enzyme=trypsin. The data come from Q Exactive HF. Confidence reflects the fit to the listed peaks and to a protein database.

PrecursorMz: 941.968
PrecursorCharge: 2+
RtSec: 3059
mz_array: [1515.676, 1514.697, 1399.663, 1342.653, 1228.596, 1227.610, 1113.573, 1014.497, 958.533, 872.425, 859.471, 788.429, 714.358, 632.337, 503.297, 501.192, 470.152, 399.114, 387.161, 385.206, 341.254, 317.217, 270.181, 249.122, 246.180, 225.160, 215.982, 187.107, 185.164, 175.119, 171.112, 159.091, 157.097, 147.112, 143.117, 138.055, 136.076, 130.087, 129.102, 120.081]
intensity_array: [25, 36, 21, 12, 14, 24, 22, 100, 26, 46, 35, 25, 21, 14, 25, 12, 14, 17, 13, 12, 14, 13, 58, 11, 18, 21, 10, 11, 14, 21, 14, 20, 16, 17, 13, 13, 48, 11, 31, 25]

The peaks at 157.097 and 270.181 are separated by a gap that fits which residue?
The peaks are 113.084 apart, matching leucine or isoleucine (L/I) with residue mass 113.084.

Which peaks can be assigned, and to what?
y1 175.119
y6 714.358
y8 872.425
y10 1014.497
y11 1113.573
y12 1227.610
y13 1342.653
y14 1399.663
y15 1514.697
b2 157.097
b3 270.181
a2 129.102
internal-GL-CO 143.117
internal-GL 171.112
internal-TF 249.122
internal-GLVD 385.206
Imm-F 120.081
Imm-Y 136.076

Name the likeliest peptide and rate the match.
* VGLVDGDNVAAGTGYATFR (0.99)

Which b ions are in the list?
b2 and b3.